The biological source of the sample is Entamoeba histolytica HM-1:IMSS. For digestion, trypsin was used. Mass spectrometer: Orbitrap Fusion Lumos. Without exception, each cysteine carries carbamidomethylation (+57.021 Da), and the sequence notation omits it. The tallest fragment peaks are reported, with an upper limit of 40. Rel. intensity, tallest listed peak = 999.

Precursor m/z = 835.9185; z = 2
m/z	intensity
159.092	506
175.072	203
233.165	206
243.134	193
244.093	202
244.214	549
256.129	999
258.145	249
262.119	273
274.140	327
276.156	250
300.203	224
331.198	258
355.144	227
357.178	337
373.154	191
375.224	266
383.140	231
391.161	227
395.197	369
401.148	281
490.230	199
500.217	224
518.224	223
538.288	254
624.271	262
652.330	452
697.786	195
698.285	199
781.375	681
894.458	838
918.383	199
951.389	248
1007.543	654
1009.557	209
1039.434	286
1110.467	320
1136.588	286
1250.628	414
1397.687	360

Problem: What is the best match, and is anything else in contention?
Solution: SSVFNELLENYVEK (firm, 99%)

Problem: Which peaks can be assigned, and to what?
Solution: 256.13: b_3-H2O, 894.46: y_7, 781.38: y_6, 1007.54: y_8, 652.33: y_5, 1250.63: y_10, 1397.69: y_11, 357.18: NEL internal, 274.14: b_3, 1136.59: y_9, 262.12: FN internal, 375.22: y_3, 538.29: y_4, 276.16: y_2, 258.15: y_2-H2O, 391.16: FNE internal, 518.22: b_5-NH3, 175.07: b_2, 244.09: NE internal, 490.23: VFNE internal, 243.13: EL internal, 373.15: FNE-H2O internal